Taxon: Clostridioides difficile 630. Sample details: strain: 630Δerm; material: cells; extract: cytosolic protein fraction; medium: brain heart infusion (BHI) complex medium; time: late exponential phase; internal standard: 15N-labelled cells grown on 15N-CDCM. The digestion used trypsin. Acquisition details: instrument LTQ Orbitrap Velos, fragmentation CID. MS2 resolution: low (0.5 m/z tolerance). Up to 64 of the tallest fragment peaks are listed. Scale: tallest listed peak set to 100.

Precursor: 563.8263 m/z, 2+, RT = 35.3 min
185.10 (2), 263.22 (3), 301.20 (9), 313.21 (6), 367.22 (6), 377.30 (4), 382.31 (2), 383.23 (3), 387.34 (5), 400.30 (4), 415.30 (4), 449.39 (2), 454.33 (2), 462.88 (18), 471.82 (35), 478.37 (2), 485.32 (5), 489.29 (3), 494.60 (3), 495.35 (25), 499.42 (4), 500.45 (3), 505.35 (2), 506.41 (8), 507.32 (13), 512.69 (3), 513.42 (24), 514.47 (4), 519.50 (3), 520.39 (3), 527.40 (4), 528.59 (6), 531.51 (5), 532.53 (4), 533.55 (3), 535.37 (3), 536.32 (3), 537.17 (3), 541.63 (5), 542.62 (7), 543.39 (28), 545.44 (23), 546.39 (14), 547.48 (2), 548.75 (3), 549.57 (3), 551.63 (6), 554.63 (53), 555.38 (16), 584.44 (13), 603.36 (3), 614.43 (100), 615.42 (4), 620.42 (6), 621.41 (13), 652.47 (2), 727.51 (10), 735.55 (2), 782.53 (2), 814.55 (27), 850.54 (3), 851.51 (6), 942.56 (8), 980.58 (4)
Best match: AIQSLAPVAEK [very high, 99%]
PTMs: none; Error: -1.2 ppm; Protein match: Histidinol dehydrogenase (hisD, Q186D5); Species: Clostridioides difficile; Observed mass: 1125.638 Da; Stretches of unproven order: A1-I2, P7-A9
Peak assignments:
y6: 614.43
p-H2O^2: 554.63
y9^2: 471.82
y5: 543.39
y8: 814.55
b5-H2O: 495.35
b5: 513.42
y9-H2O^2: 462.88
b6: 584.44
y7: 727.51
y9: 942.56
b3: 313.21
b9: 851.51
y6 isotope: 615.42
b4: 400.30
b10: 980.58
b5 isotope: 514.47
b4-NH3: 383.23
b4-H2O: 382.31
b2: 185.10